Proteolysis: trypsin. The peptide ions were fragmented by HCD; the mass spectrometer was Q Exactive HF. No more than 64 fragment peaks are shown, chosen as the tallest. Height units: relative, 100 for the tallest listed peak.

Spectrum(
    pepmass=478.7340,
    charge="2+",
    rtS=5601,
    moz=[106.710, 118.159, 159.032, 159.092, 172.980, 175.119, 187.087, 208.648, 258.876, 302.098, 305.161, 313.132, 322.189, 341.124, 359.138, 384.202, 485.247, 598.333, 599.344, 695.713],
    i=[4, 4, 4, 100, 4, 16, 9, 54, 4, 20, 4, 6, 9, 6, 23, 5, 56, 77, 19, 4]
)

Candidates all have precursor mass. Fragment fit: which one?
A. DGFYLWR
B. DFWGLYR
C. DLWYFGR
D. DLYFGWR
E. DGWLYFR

It is E, DGWLYFR. Count of matched b and y ions: 1 for A, 1 for B, 1 for C, 1 for D and 5 for E.

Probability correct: 99%
Labelled peaks: 175.12: y1; 322.19: y2; 485.25: y3; 598.33: y4; 359.14: b3; 305.16: y2-NH3; 384.20: y5-NH3++; 341.12: b3-H2O; 159.09: immonium W